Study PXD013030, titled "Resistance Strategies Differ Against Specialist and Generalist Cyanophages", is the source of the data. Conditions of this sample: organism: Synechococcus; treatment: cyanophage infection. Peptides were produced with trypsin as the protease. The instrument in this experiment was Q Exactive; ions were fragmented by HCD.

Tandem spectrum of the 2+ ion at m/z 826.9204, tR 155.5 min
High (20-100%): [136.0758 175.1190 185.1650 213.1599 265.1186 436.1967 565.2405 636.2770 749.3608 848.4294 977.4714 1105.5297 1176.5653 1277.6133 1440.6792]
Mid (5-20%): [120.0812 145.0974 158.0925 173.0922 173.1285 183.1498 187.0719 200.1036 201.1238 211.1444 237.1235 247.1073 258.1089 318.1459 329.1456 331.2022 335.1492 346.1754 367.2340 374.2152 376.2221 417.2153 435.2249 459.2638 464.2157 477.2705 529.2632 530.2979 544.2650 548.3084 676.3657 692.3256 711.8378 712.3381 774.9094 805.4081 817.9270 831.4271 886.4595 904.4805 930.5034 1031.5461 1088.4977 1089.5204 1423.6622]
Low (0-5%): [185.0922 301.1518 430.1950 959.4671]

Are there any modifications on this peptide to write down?
Yes. To report: carbamidomethylation on C13.

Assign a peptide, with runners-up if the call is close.
IVYTAQEVLAETC(cam)R - high

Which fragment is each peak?
y1 = 175.1190, y2 = 335.1492, y3 = 436.1967, y4 = 565.2405, y5 = 636.2770, y6 = 749.3608, y7 = 848.4294, y8 = 977.4714, y9 = 1105.5297, y10 = 1176.5653, y11 = 1277.6133, y12 = 1440.6792, b2 = 213.1599, b3 = 376.2221, b4 = 477.2705, b5 = 548.3084, b6 = 676.3657, b7 = 805.4081, b8 = 904.4805, y1-NH3 = 158.0925, y8-H2O = 959.4671, y9-NH3 = 1088.4977, y9-H2O^2+ = 544.2650, y12-NH3 = 1423.6622, y12-H2O^2+ = 711.8378, b4-H2O = 459.2638, b5-H2O = 530.2979, b8-H2O = 886.4595, a2 = 185.1650, int(TA-CO) = 145.0974, int(TA) = 173.0922, int(AQ) = 200.1036, int(YT-CO) = 237.1235, int(YT-H2O) = 247.1073, int(QE) = 258.1089, int(YT) = 265.1186, int(TAQ) = 301.1518, int(AQE) = 329.1456, int(TAQE) = 430.1950, int(VYTA) = 435.2249, int(YTAQ) = 464.2157, Imm-Y = 136.0758, y12-H2O^2+ iso1 = 712.3381

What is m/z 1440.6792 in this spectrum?
The peak at m/z 1440.6792 comes from y12, that is, the last 12 residues (YTAQEVLAETCR), charge 1+.

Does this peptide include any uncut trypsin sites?
There are none.

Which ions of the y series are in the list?
y1, y2, y3, y4, y5, y6, y7, y8, y9, y10, y11 and y12.